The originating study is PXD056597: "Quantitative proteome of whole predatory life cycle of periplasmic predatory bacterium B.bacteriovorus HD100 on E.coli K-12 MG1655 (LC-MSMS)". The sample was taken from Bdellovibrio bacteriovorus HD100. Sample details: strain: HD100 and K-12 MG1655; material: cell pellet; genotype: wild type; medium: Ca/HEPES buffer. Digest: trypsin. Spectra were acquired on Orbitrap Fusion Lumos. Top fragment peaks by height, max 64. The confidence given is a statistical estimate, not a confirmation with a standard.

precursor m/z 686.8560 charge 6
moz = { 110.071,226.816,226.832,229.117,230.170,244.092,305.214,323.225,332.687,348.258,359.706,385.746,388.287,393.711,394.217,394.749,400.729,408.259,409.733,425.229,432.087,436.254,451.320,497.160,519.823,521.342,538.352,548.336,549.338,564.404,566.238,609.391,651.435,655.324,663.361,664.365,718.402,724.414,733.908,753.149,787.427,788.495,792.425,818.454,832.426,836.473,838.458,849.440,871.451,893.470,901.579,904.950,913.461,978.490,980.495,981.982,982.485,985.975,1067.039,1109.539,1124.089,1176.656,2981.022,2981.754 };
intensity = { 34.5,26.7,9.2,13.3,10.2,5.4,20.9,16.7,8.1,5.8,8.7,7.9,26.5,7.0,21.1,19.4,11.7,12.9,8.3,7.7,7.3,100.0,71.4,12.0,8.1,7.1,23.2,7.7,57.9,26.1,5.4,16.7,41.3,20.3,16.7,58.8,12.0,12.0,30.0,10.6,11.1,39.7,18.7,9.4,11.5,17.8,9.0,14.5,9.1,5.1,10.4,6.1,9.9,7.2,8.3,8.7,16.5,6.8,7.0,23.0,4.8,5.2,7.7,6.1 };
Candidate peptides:
  (+304.21)-MLDQGEMDDK(+304.21)VIAVHEDDPEMAHIHSIK(+304.21)	99%
Mods: a TMTpro tag on the N-terminus, a TMTpro tag on K10 and a TMTpro tag on K28
Formula: C159[13C]21H290N40[15N]6O56S3
Calculated mass: 4115.0948 Da
Explained intensity: 66%
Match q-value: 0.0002
Order not fixed by the main ion series: D8-I12, A13-V14, E16-D18, P19-A22
Fragment matches:
451.320 → y1
564.404 → y2
651.435 → y3
788.495 → y4
394.749 → y4++
901.579 → y5
519.823 → y6++
733.908 → y10++
913.461 → y13++
981.982 → y14++
1067.039 → y16++
436.254 → b1
549.338 → b2
664.365 → b3
792.425 → b4
849.440 → b5
978.490 → b6
1109.539 → b7
385.746 → y4-H2O++
904.950 → y13-NH3++
832.426 → b5-NH3
408.259 → a1
521.342 → a2
229.117 → int. LD
244.092 → int. DQ
497.160 → int. HEDD
548.336 → int. DK(+304.21)
566.238 → int. PEMAH
663.361 → int. DDK(+304.21)
110.071 → imm H
305.214 → whole tag
982.485 → y14++ M+1